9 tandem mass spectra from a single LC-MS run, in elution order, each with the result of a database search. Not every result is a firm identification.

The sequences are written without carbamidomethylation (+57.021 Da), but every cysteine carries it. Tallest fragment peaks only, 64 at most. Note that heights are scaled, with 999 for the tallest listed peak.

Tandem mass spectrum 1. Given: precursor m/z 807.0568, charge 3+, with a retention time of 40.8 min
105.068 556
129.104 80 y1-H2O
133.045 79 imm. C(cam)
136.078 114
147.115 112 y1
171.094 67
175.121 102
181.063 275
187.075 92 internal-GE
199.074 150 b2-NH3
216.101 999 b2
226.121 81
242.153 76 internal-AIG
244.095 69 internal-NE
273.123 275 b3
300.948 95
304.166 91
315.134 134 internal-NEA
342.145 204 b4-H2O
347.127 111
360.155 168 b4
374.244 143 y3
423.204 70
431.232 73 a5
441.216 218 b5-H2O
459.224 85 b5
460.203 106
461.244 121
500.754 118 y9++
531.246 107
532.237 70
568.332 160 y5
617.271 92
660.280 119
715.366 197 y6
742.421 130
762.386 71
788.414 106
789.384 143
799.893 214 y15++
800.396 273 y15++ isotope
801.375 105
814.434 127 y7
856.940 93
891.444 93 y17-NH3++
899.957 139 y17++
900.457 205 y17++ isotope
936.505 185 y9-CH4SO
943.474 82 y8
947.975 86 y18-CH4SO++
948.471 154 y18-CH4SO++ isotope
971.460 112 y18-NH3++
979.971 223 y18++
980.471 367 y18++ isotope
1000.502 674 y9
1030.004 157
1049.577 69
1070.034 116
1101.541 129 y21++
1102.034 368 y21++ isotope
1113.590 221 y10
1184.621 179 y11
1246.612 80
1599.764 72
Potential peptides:
* SQGSVCSIGNNEAIGEVM(ox)GHNLK with an M+2 precursor - 60%
* SQGSVCSIGN(deam)NEAIGEVM(ox)GHNLK with an M+1 precursor - 20%
* SQGSVCSIGNN(deam)EAIGEVM(ox)GHNLK with an M+1 precursor - 15%
A deamidated peptide is hard to tell from a heavier isotope of the unmodified one.
Observed mass: 2418.149 Da (M+2 peak)

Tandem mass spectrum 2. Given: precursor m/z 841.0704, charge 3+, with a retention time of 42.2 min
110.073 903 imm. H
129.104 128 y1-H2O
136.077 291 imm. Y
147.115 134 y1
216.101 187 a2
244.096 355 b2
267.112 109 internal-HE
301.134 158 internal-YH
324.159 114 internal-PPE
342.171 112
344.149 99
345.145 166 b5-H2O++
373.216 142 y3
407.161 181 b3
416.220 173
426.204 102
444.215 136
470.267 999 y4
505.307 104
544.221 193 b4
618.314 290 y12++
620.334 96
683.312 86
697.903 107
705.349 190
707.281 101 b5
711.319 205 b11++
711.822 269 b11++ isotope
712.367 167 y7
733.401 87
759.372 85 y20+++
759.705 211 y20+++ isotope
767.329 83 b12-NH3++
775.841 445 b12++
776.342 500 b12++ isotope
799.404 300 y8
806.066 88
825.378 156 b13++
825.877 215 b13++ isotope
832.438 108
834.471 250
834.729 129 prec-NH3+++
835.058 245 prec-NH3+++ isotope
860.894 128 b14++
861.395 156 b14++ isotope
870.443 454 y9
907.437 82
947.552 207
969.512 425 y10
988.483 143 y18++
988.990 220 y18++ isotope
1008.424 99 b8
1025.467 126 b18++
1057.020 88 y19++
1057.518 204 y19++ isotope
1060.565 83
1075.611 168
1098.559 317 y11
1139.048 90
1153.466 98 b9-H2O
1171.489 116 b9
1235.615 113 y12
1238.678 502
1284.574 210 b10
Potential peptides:
* NEYHYEATYLHEVASGANPPEK with an M+2 precursor - 99%
Observed mass: 2520.189 Da (M+2 peak)
Residues whose order the peaks leave open: N1-E2, E6-T8, G16-N18, P20-E21

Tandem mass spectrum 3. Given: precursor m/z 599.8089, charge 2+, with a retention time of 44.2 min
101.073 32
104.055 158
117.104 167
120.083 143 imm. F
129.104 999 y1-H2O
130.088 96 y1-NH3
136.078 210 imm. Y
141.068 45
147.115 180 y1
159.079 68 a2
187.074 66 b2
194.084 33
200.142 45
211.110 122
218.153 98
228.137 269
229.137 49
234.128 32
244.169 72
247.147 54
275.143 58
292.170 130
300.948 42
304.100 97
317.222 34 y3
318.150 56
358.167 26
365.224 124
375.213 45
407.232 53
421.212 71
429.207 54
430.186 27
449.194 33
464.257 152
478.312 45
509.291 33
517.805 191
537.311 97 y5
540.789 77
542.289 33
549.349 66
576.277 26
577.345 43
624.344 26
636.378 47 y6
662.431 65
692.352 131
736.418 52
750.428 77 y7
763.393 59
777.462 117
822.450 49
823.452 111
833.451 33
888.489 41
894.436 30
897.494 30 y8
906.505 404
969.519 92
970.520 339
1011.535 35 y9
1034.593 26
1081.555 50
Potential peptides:
* GENFNVGYGLK with an M+1 precursor - 98%
Observed mass: 1197.603 Da (M+1 peak)
Residues whose order the peaks leave open: G1-E2, G7-Y8, G9-L10

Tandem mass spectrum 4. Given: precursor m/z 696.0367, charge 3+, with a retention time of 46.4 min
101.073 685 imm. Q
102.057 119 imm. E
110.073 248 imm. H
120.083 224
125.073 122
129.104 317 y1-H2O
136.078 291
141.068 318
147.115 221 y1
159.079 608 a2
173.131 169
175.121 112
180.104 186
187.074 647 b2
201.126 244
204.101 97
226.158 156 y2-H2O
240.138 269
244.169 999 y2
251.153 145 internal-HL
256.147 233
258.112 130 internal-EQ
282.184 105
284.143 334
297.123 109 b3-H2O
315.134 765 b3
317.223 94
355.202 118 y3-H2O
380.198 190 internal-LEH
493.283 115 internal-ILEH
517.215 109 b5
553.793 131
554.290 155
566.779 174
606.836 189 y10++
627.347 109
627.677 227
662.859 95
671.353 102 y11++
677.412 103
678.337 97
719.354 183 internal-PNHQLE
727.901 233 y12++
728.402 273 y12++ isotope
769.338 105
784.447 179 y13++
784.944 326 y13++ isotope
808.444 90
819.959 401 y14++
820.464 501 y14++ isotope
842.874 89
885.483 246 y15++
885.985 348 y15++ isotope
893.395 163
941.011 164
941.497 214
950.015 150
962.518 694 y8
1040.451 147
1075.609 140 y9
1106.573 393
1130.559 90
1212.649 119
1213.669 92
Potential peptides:
* GEQMAILEHLPNHQLEPK with an M+2 precursor - 98%
Observed mass: 2085.088 Da (M+2 peak)
Residues whose order the peaks leave open: G1-E2, P11-E16

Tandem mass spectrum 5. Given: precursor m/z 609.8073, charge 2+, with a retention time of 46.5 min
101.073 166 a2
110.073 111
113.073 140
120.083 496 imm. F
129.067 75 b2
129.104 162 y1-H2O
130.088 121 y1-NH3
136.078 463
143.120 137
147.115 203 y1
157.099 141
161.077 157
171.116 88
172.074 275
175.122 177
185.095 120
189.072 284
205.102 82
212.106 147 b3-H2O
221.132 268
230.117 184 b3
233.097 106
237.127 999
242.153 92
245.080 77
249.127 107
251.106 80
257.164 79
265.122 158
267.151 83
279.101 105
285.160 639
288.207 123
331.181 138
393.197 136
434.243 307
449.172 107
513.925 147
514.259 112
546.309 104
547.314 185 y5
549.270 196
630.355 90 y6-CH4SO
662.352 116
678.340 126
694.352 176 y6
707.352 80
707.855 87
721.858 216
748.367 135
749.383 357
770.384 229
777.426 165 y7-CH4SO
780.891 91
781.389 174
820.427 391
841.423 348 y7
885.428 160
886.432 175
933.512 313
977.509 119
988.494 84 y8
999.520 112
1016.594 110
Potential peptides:
* GATFFM(ox)SDVVK with an M+1 precursor - 99%
Taxon: Carnobacterium divergens
Observed mass: 1217.600 Da (M+1 peak)
Residues whose order the peaks leave open: G1-A2, S7-V10

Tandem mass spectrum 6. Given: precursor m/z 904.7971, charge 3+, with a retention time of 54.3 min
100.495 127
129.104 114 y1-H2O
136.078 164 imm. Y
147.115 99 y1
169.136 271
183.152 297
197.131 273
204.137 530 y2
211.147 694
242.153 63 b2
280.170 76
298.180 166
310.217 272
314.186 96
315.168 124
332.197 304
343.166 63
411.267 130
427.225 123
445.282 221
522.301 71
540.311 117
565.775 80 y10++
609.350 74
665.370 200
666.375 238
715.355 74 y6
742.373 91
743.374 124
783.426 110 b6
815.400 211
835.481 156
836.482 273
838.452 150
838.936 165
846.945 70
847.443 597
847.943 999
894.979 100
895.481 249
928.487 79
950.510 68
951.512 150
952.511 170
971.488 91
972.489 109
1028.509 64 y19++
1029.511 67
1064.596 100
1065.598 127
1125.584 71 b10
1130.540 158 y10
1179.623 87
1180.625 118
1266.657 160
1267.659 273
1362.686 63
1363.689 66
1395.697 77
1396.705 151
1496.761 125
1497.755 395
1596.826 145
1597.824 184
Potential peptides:
* LQYHIQPTSGLLNDPNGFSYFNGK with an M+2 precursor - 90%
Observed mass: 2711.369 Da (M+2 peak)
Residues whose order the peaks leave open: L1-Q2, Y3-I5, P7-G10, L11-D14, P15-F18, S19-N22

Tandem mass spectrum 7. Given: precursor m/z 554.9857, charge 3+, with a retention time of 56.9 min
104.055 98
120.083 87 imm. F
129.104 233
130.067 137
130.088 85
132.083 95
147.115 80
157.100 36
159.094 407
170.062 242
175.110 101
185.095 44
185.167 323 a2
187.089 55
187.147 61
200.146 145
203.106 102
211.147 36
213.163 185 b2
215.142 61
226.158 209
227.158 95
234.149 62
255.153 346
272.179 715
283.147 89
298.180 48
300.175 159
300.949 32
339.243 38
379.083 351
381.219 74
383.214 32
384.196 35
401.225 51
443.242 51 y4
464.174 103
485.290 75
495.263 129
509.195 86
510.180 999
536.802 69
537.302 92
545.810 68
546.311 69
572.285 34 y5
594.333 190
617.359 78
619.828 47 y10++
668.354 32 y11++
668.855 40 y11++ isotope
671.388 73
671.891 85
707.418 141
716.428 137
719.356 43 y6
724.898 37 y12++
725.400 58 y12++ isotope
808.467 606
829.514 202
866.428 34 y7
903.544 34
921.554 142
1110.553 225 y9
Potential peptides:
* IVLPKPFFFENGPR with an M+2 precursor - 90%
Taxon: Carnobacterium divergens
Observed mass: 1661.935 Da (M+2 peak)
Residues whose order the peaks leave open: I1-V2, P6-F7, N11-R14

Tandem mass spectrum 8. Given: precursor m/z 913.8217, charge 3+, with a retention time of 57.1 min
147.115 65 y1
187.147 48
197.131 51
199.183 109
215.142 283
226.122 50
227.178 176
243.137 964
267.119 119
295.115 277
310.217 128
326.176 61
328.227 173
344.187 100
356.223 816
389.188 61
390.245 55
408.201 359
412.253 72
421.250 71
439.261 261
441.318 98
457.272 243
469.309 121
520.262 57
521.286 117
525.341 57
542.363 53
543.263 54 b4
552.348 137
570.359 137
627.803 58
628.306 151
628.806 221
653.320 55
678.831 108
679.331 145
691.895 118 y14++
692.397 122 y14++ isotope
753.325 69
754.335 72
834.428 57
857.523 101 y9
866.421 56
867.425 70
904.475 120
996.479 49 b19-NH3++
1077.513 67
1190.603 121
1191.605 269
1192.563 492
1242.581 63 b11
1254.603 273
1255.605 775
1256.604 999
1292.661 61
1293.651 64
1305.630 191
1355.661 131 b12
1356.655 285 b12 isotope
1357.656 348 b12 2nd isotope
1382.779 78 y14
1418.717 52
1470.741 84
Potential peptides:
* EHYLPISSEGELPQSNVGAVLAIADK with an M+2 precursor - 30%
* something else - 70%
Observed mass: 2738.443 Da (M+2 peak)

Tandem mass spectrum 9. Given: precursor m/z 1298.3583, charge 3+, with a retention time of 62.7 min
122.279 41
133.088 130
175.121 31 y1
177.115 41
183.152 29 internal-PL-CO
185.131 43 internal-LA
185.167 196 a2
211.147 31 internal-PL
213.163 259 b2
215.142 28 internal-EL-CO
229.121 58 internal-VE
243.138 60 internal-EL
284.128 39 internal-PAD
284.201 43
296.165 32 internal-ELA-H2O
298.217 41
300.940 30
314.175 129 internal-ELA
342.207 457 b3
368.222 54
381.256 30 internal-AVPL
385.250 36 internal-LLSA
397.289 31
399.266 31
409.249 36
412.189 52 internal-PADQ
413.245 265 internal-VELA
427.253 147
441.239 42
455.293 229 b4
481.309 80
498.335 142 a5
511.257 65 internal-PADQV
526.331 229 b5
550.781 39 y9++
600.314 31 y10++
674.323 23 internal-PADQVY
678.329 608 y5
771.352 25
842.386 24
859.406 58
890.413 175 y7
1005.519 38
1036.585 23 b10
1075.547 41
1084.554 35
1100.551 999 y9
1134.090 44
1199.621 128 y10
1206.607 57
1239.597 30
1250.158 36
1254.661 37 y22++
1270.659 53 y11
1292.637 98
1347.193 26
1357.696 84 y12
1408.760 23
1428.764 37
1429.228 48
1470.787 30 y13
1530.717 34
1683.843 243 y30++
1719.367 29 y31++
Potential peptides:
* LVELAPADQVYNAPLHPYTESLLSAVPLPDPNYER with an M+1 precursor - 90%
Taxon: Carnobacterium divergens
Observed mass: 3892.053 Da (M+1 peak)
Residues whose order the peaks leave open: L1-V2, P6-V10, Y11-A13, P14-L22, P27-L28, P29-D30, P31-E34

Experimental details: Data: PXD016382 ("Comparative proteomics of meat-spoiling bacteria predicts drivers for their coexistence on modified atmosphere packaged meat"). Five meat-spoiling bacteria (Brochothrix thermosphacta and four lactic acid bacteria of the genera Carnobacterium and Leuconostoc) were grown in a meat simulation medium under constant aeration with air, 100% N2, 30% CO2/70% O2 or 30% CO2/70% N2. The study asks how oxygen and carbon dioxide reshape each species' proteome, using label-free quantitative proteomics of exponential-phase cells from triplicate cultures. Sample conditions: material: bacterial cells; medium: meat simulation medium; time: exponential growth phase. Digestion of the proteins employed trypsin. The instrument was Q Exactive HF-X, and the fragmentation method was HCD.